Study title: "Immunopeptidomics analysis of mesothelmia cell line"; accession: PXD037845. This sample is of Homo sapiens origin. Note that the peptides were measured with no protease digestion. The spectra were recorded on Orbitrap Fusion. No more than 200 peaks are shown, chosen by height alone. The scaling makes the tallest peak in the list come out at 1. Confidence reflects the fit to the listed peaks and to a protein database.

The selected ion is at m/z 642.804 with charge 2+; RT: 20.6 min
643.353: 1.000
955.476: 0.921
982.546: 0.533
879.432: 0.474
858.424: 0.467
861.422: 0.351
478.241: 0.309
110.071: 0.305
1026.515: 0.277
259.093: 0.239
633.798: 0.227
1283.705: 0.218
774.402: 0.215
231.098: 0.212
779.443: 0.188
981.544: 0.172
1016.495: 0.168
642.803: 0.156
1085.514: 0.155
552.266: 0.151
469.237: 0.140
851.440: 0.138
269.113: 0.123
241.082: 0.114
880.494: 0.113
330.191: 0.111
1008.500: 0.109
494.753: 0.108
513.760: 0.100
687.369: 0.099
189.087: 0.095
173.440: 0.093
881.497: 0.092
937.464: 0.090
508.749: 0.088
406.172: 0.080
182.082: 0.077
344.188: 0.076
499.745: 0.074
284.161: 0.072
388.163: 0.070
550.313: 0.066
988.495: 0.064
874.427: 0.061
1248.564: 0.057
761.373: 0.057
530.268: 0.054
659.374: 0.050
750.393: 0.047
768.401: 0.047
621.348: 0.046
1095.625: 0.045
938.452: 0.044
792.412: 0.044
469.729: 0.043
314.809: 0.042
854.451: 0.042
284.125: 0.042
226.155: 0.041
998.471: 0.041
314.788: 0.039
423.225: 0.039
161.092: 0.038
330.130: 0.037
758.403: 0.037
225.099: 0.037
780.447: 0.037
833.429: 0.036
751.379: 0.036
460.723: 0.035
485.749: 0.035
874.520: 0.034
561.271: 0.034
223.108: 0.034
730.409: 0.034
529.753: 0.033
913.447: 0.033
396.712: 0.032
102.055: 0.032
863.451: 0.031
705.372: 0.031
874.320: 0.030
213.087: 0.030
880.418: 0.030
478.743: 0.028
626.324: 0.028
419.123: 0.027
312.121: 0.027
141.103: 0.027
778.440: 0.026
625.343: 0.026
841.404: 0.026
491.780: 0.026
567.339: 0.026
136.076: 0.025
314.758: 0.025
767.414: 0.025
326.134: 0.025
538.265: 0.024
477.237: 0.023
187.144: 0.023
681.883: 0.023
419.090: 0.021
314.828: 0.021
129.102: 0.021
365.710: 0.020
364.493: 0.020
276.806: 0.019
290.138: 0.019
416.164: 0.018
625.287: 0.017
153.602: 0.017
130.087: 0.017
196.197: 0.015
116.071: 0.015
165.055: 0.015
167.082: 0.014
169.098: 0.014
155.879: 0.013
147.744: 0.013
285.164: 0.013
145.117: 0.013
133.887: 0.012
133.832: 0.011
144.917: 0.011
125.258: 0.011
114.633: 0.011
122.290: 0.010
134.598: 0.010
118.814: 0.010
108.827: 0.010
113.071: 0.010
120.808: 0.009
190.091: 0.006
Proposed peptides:
* EEAPPRAQHSY (almost certain)
Formula: C55H81N17O19 | Intensity explained: 55% | Observed mass: 1283.593 Da
Annotation:
- 182.082: y1+
- 269.113: y2+
- 406.172: y3+
- 761.373: y6+
- 858.424: y7+
- 955.476: y8+
- 478.241: y8++
- 1026.515: y9+
- 513.760: y9++
- 259.093: b2+
- 330.130: b3+
- 751.379: b7+
- 879.432: b8+
- 1016.495: b9+
- 508.749: b9++
- 552.266: b10++
- 388.163: y3-H2O+
- 841.404: y7-NH3+
- 937.464: y8-H2O+
- 938.452: y8-NH3+
- 469.237: y8-H2O++
- 469.729: y8-NH3++
- 1008.500: y9-H2O+
- 241.082: b2-H2O+
- 312.121: b3-H2O+
- 861.422: b8-H2O+
- 499.745: b9-H2O++
- 1085.514: b10-H2O+
- 102.055: a1+
- 231.098: a2+
- 851.440: a8+
- 988.495: a9+
- 633.798: prec-H2O++
- 642.803: prec++
- 141.103: int. AP-CO
- 169.098: int. AP
- 225.099: int. HS
- 550.313: int. PPRAQ
- 687.369: int. PPRAQH
- 110.071: imm(H)
- 136.076: imm(Y)
- 478.743: y8++ M+1